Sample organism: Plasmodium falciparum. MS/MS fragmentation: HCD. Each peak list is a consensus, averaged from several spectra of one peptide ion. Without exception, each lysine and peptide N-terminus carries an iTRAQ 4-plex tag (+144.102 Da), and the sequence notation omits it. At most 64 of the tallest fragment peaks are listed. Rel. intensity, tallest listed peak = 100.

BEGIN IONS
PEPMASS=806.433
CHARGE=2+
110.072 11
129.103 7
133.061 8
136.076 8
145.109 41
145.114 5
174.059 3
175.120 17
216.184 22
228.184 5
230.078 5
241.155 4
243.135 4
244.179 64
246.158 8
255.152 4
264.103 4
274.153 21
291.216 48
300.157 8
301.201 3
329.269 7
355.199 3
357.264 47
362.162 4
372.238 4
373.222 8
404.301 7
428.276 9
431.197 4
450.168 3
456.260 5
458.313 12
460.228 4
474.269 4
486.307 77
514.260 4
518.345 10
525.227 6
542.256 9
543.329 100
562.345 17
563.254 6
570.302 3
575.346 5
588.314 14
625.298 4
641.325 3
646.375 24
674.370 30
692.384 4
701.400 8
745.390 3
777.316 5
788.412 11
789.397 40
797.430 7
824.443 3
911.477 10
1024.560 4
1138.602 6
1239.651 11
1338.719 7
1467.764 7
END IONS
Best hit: EVTNLSFDKDR
P(correct): 99%
Chemical formula: C64[13C]6H114N18[15N]2O23
Calculated monoisotopic mass: 1610.8508 Da
Order not fixed by the main ion series: F7-D8, K9-D10
Assignments:
m/z 145.109: intact tag
m/z 175.120: y1
m/z 246.158: a1
m/z 274.153: b1
m/z 373.222: b2
m/z 456.260: b3-H2O
m/z 474.269: b3
m/z 562.345: y3
m/z 570.302: b4-H2O
m/z 588.314: b4
m/z 701.400: b5
m/z 797.430: precursor-H2O++
m/z 824.443: y5
m/z 911.477: y6
m/z 1024.560: y7
m/z 1138.602: y8
m/z 1239.651: y9
m/z 1338.719: y10